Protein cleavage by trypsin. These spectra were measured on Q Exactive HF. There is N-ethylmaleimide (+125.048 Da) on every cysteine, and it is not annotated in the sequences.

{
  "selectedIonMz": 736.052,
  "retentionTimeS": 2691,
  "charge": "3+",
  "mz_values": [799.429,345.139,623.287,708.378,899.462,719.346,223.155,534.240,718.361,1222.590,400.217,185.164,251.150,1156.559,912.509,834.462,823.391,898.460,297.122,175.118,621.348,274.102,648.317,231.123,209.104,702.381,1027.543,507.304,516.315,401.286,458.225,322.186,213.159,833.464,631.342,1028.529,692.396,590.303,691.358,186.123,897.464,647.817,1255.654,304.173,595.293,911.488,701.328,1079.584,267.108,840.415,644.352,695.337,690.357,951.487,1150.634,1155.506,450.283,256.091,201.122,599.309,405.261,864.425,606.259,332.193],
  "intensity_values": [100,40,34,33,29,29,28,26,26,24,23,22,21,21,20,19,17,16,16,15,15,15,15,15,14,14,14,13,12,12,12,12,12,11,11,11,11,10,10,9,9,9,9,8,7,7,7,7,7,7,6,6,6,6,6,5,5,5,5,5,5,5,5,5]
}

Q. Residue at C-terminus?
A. Arginine (R).

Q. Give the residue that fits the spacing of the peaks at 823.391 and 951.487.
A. A residue mass of 128.095, that of lysine (K), matches the observed gap of 128.096.

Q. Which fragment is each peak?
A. 175.118 [y1 +R], 401.286 [y3 +IL], 516.315 [y4 +D], 631.342 [y5 +D], 702.381 [y6 +A], 799.429 [y7 +P], 400.217 [y7++], 912.509 [y8 +L], 1027.543 [y9 +D], 1255.654 [y11 +VE], 213.159 [b2 +LV], 695.337 [b6], 823.391 [b7 +Q], 951.487 [b8 +K], 590.303 [b10++ +VE], 647.817 [b11++ +D], 185.164 [a2], 345.139 [internal SEQ]

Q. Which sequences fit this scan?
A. LVEHSEQKVEDLPADDILR (confidence 99%)